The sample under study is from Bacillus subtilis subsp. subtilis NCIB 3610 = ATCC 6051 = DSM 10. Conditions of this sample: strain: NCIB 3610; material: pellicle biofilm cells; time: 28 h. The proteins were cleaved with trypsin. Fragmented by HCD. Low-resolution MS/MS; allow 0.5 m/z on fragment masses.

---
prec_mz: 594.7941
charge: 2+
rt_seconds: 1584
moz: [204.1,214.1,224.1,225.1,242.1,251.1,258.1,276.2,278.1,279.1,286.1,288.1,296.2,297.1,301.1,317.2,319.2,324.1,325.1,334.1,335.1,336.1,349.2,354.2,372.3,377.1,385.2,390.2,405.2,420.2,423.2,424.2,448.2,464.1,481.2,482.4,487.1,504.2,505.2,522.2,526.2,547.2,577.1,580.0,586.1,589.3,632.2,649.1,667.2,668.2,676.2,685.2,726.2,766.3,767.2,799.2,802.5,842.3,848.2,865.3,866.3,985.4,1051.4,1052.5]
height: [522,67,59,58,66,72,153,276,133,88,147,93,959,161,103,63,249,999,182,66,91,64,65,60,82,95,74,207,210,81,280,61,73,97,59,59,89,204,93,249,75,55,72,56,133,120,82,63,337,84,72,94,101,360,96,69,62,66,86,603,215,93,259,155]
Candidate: HWVVYNADGK
Confidence in the match: secure
Also possible: n/a
Formula: C55H77N15O15
Theoretical neutral mass: 1187.5724 Da
Precursor error: +1.1 ppm
Share of listed intensity explained: 65%
Bond coverage: 8 of 9
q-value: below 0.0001
Residues whose order the peaks leave open: G9-K10
Explained peaks: y2 204.1, y3 319.2, y4 390.2, y6 667.2, y7 766.3, y8 865.3, y9 1051.4, y9^2 526.2, b2 324.1, b3 423.2, b4 522.2, b5 685.2, b6 799.2, b8 985.4, y3-H2O 301.1, y6-H2O 649.1, b3-H2O 405.2, a2 296.2, a7 842.3, y5 or b4-H2O 504.2, b3 iso1 424.2, y6 iso1 668.2, y7 iso1 767.2, y8 iso1 866.3, y9 iso1 1052.5